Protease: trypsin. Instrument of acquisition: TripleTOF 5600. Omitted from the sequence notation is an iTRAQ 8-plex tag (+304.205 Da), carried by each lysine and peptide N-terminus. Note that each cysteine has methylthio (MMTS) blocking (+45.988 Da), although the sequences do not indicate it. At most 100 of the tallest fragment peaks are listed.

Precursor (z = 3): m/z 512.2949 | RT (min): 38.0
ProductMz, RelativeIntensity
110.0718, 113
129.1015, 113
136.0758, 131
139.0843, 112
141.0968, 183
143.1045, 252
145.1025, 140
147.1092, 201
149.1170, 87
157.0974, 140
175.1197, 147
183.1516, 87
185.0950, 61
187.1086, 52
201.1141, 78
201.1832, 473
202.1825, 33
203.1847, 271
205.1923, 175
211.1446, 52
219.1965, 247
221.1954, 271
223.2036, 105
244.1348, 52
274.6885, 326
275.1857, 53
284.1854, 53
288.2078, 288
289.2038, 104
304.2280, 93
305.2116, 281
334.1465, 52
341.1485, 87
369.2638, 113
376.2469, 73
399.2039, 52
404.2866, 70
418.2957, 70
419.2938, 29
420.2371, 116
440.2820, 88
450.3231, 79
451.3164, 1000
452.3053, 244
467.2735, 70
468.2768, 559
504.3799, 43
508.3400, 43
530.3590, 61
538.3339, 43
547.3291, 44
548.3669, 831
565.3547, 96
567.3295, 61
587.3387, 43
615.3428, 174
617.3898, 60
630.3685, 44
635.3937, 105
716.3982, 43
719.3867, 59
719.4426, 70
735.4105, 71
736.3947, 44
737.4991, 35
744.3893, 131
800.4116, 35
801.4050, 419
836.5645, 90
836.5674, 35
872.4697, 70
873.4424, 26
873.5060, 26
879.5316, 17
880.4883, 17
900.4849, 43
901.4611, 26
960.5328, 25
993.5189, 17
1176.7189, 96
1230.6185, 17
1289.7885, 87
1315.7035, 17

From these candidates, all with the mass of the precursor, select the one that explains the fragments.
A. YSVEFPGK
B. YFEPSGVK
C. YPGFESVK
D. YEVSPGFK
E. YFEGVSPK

Candidate E: YFEGVSPK.

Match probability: 99%
Labelled peaks: y1 = 451.3164 | y2 = 548.3669 | b1 = 468.2768 | b4 = 801.4050 | y2++ = 274.6885 | tag ion = 305.2116 | b2 = 615.3428 | b3 = 744.3893 | imm. Y = 136.0758 | y3 = 635.3937 | a1 = 440.2820 | y2-H2O = 530.3590 | y3-H2O = 617.3898 | a2 = 587.3387 | a3 = 716.3982 | b5 = 900.4849